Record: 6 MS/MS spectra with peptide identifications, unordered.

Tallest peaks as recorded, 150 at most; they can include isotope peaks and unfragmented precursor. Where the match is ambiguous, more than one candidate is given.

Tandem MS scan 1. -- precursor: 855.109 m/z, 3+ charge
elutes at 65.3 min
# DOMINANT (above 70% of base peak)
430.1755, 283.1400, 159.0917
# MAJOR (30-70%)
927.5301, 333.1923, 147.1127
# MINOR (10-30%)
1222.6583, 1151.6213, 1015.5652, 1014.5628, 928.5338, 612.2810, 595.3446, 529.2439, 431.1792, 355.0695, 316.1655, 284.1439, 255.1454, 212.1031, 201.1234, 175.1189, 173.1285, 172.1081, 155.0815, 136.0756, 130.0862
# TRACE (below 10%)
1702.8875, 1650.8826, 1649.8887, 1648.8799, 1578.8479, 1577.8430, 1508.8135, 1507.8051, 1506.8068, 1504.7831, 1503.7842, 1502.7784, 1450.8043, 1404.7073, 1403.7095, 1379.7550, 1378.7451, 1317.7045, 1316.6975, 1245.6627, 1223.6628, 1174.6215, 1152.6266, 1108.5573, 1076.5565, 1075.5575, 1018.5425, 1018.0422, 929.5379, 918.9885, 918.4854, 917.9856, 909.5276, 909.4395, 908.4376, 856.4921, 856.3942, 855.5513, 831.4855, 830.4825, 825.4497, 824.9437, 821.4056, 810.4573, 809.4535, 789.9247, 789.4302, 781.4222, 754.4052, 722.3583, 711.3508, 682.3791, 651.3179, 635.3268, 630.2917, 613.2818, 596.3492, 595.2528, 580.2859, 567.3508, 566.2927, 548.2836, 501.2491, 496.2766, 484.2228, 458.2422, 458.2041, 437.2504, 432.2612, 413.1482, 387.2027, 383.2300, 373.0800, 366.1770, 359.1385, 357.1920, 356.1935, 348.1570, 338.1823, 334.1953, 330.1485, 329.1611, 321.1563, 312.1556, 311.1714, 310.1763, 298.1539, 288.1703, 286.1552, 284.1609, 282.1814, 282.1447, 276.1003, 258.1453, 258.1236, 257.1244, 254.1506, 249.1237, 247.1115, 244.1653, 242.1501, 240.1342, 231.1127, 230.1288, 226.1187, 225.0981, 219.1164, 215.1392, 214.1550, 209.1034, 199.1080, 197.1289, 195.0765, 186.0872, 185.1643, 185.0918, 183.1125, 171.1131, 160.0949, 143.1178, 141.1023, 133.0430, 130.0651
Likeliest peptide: (+42.01)-AGQMVTVWAAGAGVAHSPPSTLVWK (0.99)
Chemical formula: C117H179N31O32S; From protein: Lamin-B2 (LMNB2, Q03252)
Peak labels:
130.0862: y1-NH3
143.1178: VA-CO internal
147.1127: y1
159.0917: W immonium
160.0949: W immonium 13C
171.1131: VA internal
173.1285: VT-CO internal
183.1125: VT-H2O internal
185.0918: SP internal
186.0872: GQ internal
197.1289: TL-H2O internal
201.1234: VT internal
209.1034: AH internal
215.1392: TL internal
225.0981: HS internal
230.1288: WA-CO internal
257.1244: AGAG internal
258.1236: WA internal
282.1447: SPP internal
286.1552: VW internal
316.1655: y2-NH3
329.1611: WAA internal
333.1923: y2
334.1953: y2 13C
357.1920: VWA internal
387.2027: TVW internal
413.1482: b4-NH3
430.1755: b4
431.1792: b4 13C
432.2612: y3
458.2422: TVWA internal
496.2766: PPSTL internal
501.2491: a5
529.2439: b5
595.3446: PPSTLV internal
596.3492: PPSTLV internal 13C
612.2810: b6-H2O
613.2818: b6-H2O 13C
630.2917: b6
711.3508: b7-H2O
789.4302: y16(2+)
789.9247: y16(2+) 13C
824.9437: y17(2+)
825.4497: y17(2+) 13C
830.4825: y7
831.4855: y7 13C
909.5276: y8-H2O
917.9856: y18(2+)
918.4854: y18(2+) 13C
918.9885: y18(2+) 13C2
927.5301: y8
928.5338: y8 13C
929.5379: y8 13C2
1014.5628: y9
1015.5652: y9 13C
1018.0422: y20(2+)
1018.5425: y20(2+) 13C
1151.6213: y10
1152.6266: y10 13C
1222.6583: y11
1223.6628: y11 13C
1378.7451: y13
1379.7550: y13 13C
1506.8068: y15
1507.8051: y15 13C
1508.8135: y15 13C2
1577.8430: y16
1578.8479: y16 13C
1648.8799: y17
1649.8887: y17 13C
1650.8826: y17 13C2

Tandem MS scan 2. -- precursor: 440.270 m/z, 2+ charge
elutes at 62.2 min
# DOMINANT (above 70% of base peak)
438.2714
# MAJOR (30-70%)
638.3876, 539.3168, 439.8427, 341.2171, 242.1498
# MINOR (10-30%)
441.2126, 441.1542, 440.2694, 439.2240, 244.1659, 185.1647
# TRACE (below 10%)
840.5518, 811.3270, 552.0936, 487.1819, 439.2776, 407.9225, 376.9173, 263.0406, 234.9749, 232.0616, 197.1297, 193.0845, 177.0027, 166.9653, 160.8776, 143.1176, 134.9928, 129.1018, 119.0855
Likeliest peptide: AGLVTPPPK (0.99)
Chemical formula: C41H70N10O11; From protein: Protein mono-ADP-ribosyltransferase PARP15 (PARP15, Q460N3)
Peak labels:
129.1018: y1-H2O
242.1498: b3
244.1659: y2
341.2171: b4
438.2714: y4
439.2776: y4 13C
440.2694: precursor(2+)
539.3168: b6
638.3876: y6

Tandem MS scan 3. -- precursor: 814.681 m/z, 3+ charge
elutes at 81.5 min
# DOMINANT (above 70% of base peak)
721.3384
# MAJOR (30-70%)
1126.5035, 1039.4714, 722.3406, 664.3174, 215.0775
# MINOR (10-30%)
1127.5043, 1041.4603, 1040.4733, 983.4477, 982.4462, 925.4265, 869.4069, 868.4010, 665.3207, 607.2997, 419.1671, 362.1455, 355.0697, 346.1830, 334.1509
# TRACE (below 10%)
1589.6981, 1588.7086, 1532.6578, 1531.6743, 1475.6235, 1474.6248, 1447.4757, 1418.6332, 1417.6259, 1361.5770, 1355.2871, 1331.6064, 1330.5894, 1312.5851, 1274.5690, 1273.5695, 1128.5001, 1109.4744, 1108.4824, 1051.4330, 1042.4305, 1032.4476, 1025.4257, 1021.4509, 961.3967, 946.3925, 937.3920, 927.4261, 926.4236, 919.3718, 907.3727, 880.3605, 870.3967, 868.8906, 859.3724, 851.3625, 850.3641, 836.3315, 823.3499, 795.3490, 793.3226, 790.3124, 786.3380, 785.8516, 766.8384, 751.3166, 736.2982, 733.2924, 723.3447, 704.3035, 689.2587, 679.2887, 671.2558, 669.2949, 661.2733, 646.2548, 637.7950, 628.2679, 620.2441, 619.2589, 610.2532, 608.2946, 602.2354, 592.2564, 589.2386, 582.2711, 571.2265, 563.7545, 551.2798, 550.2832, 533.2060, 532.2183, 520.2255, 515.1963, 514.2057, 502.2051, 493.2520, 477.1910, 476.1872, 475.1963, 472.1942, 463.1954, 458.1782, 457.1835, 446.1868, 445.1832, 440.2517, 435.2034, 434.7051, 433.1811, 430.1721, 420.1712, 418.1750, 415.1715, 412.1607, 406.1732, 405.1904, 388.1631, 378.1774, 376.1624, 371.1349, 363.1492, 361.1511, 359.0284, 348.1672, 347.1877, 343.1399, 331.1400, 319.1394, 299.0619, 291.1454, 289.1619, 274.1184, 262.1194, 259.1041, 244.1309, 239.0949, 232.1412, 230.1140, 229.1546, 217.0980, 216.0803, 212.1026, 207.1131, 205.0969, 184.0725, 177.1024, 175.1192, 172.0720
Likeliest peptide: (+43.01)-GGGFGGGSSFGGGSGFSGGGFGGGGFGGGR (0.99)
Chemical formula: C104H140N34O36; From protein: Keratin, type II cytoskeletal 2 epidermal (KRT2, P35908)
Peak labels:
172.0720: GGG internal
175.1192: y1
177.1024: GF-CO internal
205.0969: GF internal
215.0775: b3
216.0803: b3 13C
232.1412: y2
259.1041: GGGS internal
262.1194: GGF internal
289.1619: y3
319.1394: GGFG internal
334.1509: a4
346.1830: y4
347.1877: y4 13C
362.1455: b4
363.1492: b4 13C
419.1671: b5
420.1712: b5 13C
434.7051: y10(2+)
458.1782: b6-H2O
476.1872: b6
477.1910: b6 13C
493.2520: y5
515.1963: b7-H2O
533.2060: b7
563.7545: y14(2+)
602.2354: b8-H2O
607.2997: y7
620.2441: b8
664.3174: y8
665.3207: y8 13C
689.2587: b9-H2O
721.3384: y9
722.3406: y9 13C
723.3447: y9 13C2
786.3380: y20-NH3(2+)
836.3315: b10-H2O
859.3724: y21-H2O(2+)
868.4010: y10
869.4069: y10 13C
925.4265: y11
926.4236: y11 13C
927.4261: y11 13C2
982.4462: y12
983.4477: y12 13C
1039.4714: y13
1040.4733: y13 13C
1108.4824: y14-H2O
1126.5035: y14
1127.5043: y14 13C
1128.5001: y14 13C2
1273.5695: y15
1274.5690: y15 13C
1312.5851: y16-H2O
1330.5894: y16
1417.6259: y17
1418.6332: y17 13C
1531.6743: y19

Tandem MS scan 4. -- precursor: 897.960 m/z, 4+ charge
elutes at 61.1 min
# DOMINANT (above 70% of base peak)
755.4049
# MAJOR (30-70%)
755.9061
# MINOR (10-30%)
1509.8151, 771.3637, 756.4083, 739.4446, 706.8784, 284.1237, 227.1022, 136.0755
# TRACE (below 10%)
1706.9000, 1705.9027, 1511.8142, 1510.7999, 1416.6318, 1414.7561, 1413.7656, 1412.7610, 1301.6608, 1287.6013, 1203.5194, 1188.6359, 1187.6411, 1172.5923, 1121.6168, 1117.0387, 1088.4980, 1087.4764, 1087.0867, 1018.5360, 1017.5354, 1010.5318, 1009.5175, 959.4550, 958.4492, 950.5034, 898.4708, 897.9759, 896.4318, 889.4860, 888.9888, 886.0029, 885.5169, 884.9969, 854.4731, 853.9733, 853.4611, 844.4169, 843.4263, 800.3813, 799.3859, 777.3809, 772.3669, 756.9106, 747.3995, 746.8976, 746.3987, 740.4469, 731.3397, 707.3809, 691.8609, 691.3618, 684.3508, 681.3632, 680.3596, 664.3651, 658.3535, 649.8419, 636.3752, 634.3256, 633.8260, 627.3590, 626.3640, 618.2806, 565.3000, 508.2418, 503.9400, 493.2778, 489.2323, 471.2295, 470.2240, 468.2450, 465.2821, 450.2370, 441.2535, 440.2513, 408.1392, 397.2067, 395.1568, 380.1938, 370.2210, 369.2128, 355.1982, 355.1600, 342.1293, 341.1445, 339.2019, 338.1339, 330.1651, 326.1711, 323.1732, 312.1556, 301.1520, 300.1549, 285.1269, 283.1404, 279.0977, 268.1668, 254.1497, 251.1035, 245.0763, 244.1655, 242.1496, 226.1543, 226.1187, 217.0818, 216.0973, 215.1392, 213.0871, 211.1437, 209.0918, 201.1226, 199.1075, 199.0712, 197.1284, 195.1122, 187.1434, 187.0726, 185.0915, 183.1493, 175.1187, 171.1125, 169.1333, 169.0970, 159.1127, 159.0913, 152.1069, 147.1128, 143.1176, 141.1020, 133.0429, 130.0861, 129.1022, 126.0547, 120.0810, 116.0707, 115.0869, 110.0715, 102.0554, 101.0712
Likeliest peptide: LTDPKEDPIYDEPEGLAPVPPQGLYDLPREPK (0.99)
Chemical formula: C163H250N38O53; From protein: Docking protein 1 (DOK1, Q99704)
Peak labels:
101.0712: Q immonium
102.0554: E immonium
129.1022: y1-H2O
130.0861: y1-NH3
136.0755: Y immonium
141.1020: AP-CO internal
143.1176: GL-CO internal
147.1128: y1
169.0970: AP internal
171.1125: GL internal
183.1493: PI-CO internal
185.0915: DP-CO internal
187.0726: EG internal
187.1434: a2
195.1122: PP internal
197.1284: b2-H2O
199.0712: TD-H2O internal
199.1075: EP-CO internal
209.0918: EP-H2O internal
211.1437: PI internal
213.0871: DP internal
215.1392: b2
217.0818: TD internal
226.1187: PQ internal
226.1543: y2-H2O
227.1022: EP internal
242.1496: GLA internal
244.1655: y2
245.0763: ED internal
251.1035: YD-CO internal
268.1668: APV internal
279.0977: YD internal
283.1404: PQG internal
284.1237: PEG internal
285.1269: PEG internal 13C
300.1549: EGL internal
312.1556: b3-H2O
323.1732: PPQ internal
326.1711: DPI internal
330.1651: b3
339.2019: GLAP internal
342.1293: EDP internal
355.1982: y3-H2O
370.2210: y6(2+)
380.1938: PPQG internal
397.2067: PEGL internal
408.1392: YDE internal
468.2450: PEGLA internal
470.2240: DPKE internal
471.2295: DPKE internal 13C
489.2323: DPIY internal
493.2778: PPQGL internal
503.9400: y13(3+)
565.3000: PEGLAP internal
618.2806: PIYDE internal
626.3640: y5
649.8419: y11-NH3(2+)
658.3535: y11(2+)
680.3596: PKEDPI internal
681.3632: PKEDPI internal 13C
684.3508: b6
706.8784: y12(2+)
707.3809: y12(2+) 13C
739.4446: y6
740.4469: y6 13C
746.3987: y13-H2O(2+)
746.8976: y13-H2O(2+) 13C
747.3995: y13-H2O(2+) 13C2
755.4049: y13(2+)
755.9061: y13(2+) 13C
756.4083: y13(2+) 13C2
756.9106: y13(2+) 13C3
799.3859: b7
853.4611: y15(2+)
854.4731: y7
888.9888: y16(2+)
889.4860: y16(2+) 13C
1009.5175: b9
1017.5354: y8
1018.5360: y8 13C
1087.0867: y20(2+)
1172.5923: b10
1187.6411: y10
1188.6359: y10 13C
1287.6013: b11
1412.7610: y12
1413.7656: y12 13C
1509.8151: y13

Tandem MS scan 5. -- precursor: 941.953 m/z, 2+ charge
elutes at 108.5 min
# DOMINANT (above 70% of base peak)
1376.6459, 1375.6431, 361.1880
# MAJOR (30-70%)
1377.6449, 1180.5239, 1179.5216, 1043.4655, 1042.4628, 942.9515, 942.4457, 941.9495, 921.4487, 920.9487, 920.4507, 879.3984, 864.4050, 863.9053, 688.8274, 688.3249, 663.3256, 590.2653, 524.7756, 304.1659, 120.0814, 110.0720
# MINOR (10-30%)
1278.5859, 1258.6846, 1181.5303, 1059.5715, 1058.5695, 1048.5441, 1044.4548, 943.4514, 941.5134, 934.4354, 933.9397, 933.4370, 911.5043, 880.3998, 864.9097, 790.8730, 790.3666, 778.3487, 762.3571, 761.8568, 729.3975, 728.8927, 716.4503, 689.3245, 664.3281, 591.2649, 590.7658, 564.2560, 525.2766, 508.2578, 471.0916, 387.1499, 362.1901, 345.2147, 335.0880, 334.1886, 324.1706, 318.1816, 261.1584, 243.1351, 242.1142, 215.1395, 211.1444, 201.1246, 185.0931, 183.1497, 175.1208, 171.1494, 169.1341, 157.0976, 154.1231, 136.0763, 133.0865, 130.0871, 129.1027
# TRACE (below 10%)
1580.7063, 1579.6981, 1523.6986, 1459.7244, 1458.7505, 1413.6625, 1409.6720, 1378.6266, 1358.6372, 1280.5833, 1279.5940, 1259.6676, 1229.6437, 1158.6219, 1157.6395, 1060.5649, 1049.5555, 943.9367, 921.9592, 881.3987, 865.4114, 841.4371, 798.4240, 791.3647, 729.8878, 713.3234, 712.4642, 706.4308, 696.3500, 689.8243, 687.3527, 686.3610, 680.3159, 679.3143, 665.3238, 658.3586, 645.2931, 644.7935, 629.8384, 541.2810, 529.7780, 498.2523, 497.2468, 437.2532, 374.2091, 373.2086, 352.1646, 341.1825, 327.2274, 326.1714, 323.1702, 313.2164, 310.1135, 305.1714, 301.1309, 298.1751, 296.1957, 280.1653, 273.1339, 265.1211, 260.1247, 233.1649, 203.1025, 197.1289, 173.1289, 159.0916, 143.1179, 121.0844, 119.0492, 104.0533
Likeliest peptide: (+43.01)-IFGFPVHYTDVSNMGR (0.99)
Chemical formula: C85H123N23O24S; From protein: DNA (cytosine-5)-methyltransferase 3B (DNMT3B, Q9UBC3)
Peak labels:
104.0533: M immonium
110.0720: H immonium
120.0814: F immonium
121.0844: F immonium 13C
129.1027: a1
136.0763: Y immonium
157.0976: b1
169.1341: PV-CO internal
175.1208: y1
197.1289: PV internal
273.1339: HY-CO internal
301.1309: HY internal
304.1659: b2
305.1714: b2 13C
334.1886: PVH internal
352.1646: FGF internal
361.1880: b3
362.1901: b3 13C
508.2578: b4
564.2560: y5
590.2653: y10(2+)
590.7658: y10(2+) 13C
591.2649: y10(2+) 13C2
663.3256: y6
664.3281: y6 13C
679.3143: y12-H2O(2+)
686.3610: b6-H2O
688.3249: y12(2+)
688.8274: y12(2+) 13C
689.3245: y12(2+) 13C2
689.8243: y12(2+) 13C3
713.3234: PVHYTD internal
761.8568: y13(2+)
762.3571: y13(2+) 13C
778.3487: y7
790.3666: y14(2+)
790.8730: y14(2+) 13C
841.4371: b7
863.9053: y15(2+)
864.4050: y15(2+) 13C
864.9097: y15(2+) 13C2
865.4114: y15(2+) 13C3
879.3984: y8
880.3998: y8 13C
881.3987: y8 13C2
933.4370: precursor-NH3(2+)
933.9397: precursor-NH3(2+) 13C
934.4354: precursor-NH3(2+) 13C2
941.9495: precursor(2+)
942.4457: precursor(2+) 13C
942.9515: precursor(2+) 13C2
943.4514: precursor(2+) 13C3
1042.4628: y9
1043.4655: y9 13C
1179.5216: y10
1180.5239: y10 13C
1181.5303: y10 13C2
1278.5859: y11
1279.5940: y11 13C
1375.6431: y12
1376.6459: y12 13C
1377.6449: y12 13C2

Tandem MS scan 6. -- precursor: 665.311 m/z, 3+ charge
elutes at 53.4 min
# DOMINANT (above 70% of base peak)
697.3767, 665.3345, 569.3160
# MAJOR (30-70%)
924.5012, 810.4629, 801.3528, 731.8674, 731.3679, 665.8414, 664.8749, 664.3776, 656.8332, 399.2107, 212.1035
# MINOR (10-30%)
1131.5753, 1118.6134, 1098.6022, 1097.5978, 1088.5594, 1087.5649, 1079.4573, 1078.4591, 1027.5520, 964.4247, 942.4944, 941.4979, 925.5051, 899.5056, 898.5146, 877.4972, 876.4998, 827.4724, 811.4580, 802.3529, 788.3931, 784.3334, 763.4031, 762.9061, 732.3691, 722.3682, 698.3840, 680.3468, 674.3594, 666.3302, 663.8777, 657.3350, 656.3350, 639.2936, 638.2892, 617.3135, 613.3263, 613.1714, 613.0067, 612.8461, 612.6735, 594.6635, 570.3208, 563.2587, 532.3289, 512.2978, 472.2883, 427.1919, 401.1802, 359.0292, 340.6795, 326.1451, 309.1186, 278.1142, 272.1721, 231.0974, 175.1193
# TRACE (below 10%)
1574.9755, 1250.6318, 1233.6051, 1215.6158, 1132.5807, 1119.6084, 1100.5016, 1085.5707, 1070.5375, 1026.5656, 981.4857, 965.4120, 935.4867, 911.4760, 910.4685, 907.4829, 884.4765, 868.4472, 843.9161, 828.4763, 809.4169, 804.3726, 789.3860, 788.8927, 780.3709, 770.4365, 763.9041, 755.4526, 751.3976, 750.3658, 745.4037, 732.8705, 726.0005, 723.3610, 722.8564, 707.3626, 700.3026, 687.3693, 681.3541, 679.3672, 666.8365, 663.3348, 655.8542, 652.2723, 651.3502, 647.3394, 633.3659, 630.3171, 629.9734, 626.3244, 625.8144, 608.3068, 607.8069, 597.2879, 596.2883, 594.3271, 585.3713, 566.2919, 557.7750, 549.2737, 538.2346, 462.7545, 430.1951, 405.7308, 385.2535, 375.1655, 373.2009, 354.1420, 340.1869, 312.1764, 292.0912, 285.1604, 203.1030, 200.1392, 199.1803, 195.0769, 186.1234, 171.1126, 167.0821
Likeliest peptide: (+42.01)-M(+15.99)TQNPNYYNLQGISHR (0.99)
Chemical formula: C85H128N26O28S; From protein: U5 small nuclear ribonucleoprotein 200 kDa helicase (SNRNP200, O75643)
Peak labels:
175.1193: y1
285.1604: y5(2+)
312.1764: y2
326.1451: NPN internal
340.1869: y6-H2O(2+)
340.6795: y6-NH3(2+)
375.1655: PNY internal
399.2107: y3
405.7308: y7(2+)
462.7545: y8(2+)
512.2978: y4
538.2346: PNYY internal
569.3160: y5
570.3208: y5 13C
625.8144: y10(2+)
652.2723: PNYYN internal
679.3672: y6-H2O
680.3468: y6-NH3
681.3541: y6-NH3 13C
697.3767: y6
698.3840: y6 13C
722.3682: y12-H2O(2+)
722.8564: y12-NH3(2+)
723.3610: y12-NH3(2+) 13C
731.3679: y12(2+)
731.8674: y12(2+) 13C
732.3691: y12(2+) 13C2
732.8705: y12(2+) 13C3
788.3931: y13(2+)
788.8927: y13(2+) 13C
810.4629: y7
907.4829: y8-NH3
924.5012: y8
925.5051: y8 13C
1070.5375: y9-NH3
1087.5649: y9
1088.5594: y9 13C
1233.6051: y10-NH3
1250.6318: y10

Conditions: Source organism: Homo sapiens. Protease: trypsin. How were the ions fragmented? By HCD.